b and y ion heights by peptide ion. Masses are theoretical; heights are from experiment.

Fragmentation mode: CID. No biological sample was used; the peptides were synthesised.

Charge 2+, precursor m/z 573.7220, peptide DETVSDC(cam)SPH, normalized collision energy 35
245.077[150](b2)  253.130[40](y2)  340.162[80](y3)  346.124[170](b3)  401.163[30](y7^2)
445.193[170](b4)  451.687[190](y8^2)  500.192[160](y4)  516.209[60](y9^2)  532.225[110](b5)
615.219[170](y5)  647.252[60](b6)  702.251[999](y6)  801.320[280](y7)  807.283[80](b7)
894.315[40](b8)  902.367[280](y8)

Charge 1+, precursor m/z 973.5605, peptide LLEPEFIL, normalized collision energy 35
356.218[10](b3)  582.313[40](b5)  618.350[519](y5)  729.382[350](b6)  747.392[70](y6)
842.466[999](b7)

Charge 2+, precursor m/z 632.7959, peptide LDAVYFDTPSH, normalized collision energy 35
229.118[100](b2)  243.109[10](y2)  300.155[190](b3)  340.162[100](y3)  399.224[180](b4)
433.688[150](y7^2)  441.209[120](y4)  483.222[50](y8^2)  518.740[60](y9^2)  556.236[190](y5)
562.287[240](b5)  576.254[100](y10^2)  703.305[460](y6)  709.356[100](b6)  824.383[90](b7)
866.368[999](y7)  925.430[100](b8)  965.436[120](y8)  1036.473[120](y9)  1109.515[10](b10)
1151.500[10](y10)

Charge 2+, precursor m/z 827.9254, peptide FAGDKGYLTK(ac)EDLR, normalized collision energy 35
288.203[430](y2)  370.174[10](b7^2)  391.161[160](b4)  403.230[50](y3)  519.256[100](b5)
532.273[60](y4)  540.290[40](y8^2)  576.278[70](b6)  632.848[390](y10^2)  684.328[10](b12^2)
690.362[70](y11^2)  702.378[200](y5)  718.873[230](y12^2)  739.341[150](b7)  754.391[210](y13^2)
803.426[410](y6)  852.425[180](b8)  916.510[430](y7)  953.473[70](b9)  1079.573[250](y8)
1123.578[40](b10)  1136.595[999](y9)  1252.621[80](b11)  1264.690[80](y10)  1367.648[619](b12)
1379.717[20](y11)  1436.738[40](y12)  1480.732[30](b13)  1507.775[20](y13)

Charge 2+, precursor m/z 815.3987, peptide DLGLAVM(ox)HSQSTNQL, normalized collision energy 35
260.160[40](y2)  286.140[30](b3)  374.203[60](y3)  399.224[40](b4)  457.720[10](y8^2)
470.261[50](b5)  475.251[40](y4)  562.283[130](y5)  569.329[60](b6)  580.772[10](y10^2)
616.290[20](y11^2)  628.801[10](b12^2)  672.832[30](y12^2)  685.822[120](b13^2)  690.342[30](y6)
701.343[90](y13^2)  716.365[40](b7)  749.851[999](b14^2)  757.885[120](y14^2)  777.374[50](y7)
853.424[50](b8)  914.433[40](y8)  940.456[40](b9)  1061.468[70](y9)  1068.514[450](b10)
1155.546[140](b11)  1160.536[70](y10)  1231.574[80](y11)  1256.594[160](b12)  1370.637[120](b13)

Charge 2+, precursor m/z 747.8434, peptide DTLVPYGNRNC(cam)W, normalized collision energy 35
330.166[140](b3)  429.234[220](b4)  533.730[330](y8^2)  583.264[80](y9^2)  639.806[20](y10^2)
645.798[70](b11^2)  689.350[20](b6)  690.330[10](y11^2)  806.336[50](y6)  969.400[20](y7)
1016.516[10](b9)  1066.452[999](y8)  1130.559[10](b10)  1165.521[20](y9)

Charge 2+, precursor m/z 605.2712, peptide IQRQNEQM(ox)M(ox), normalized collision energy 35
242.150[166](b2)  313.089[749](y2)  385.201[21](b6^2)  398.251[354](b3)  441.147[520](y3)
449.230[62](b7^2)  484.700[42](y7^2)  522.748[603](b8^2)  526.310[250](b4)  548.729[166](y8^2)
570.190[146](y4)  640.353[520](b5)  684.233[229](y5)  769.395[999](b6)  812.291[270](y6)
897.454[978](b7)  968.392[603](y7)  1044.489[500](b8)

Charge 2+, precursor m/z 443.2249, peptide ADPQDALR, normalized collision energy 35
187.071[30](b2)  350.193[999](y6^2)  474.267[10](y4)  699.378[100](y6)

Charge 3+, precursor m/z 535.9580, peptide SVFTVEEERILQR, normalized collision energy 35
187.108[50](b2)  407.748[10](y6^2)  472.270[10](y7^2)  529.346[30](y4)  586.325[20](y9^2)
636.849[80](y10^2)  710.383[999](y11^2)

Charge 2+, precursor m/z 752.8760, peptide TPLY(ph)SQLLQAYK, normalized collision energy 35
310.176[90](y2)  312.192[110](b3)  381.213[220](y3)  475.769[20](y8^2)  509.272[250](y4)
555.221[260](b4)  622.356[380](y5)  642.253[70](b5)  653.826[350](y10^2)  702.352[999](y11^2)
735.440[400](y6)  770.312[60](b6)  863.499[150](y7)  883.396[160](b7)  950.531[659](y8)
996.480[110](b8)  1124.539[120](b9)  1193.560[440](y9)  1195.576[110](b10)  1306.644[190](y10)
1358.639[100](b11)

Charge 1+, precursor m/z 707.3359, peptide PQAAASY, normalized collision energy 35
226.119[370](b2)  269.113[70](y2)  297.156[559](b3)  340.150[110](y3)  368.193[629](b4)
411.187[230](y4)  439.230[999](b5)  482.225[230](y5)  526.262[889](b6)  610.283[40](y6)

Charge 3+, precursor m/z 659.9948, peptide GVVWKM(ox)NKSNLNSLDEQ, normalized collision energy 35
276.119[10](y2)  391.146[30](y3)  480.260[20](b8^2)  504.230[10](y4)  523.776[20](b9^2)
574.283[10](y10^2)  580.798[20](b10^2)  591.262[30](y5)  637.340[90](b11^2)  694.361[110](b12^2)
705.305[30](y6)  737.877[80](b13^2)  768.870[20](y13^2)  794.419[340](b14^2)  851.933[460](b15^2)
861.909[70](y14^2)  911.444[80](y15^2)  916.454[999](b16^2)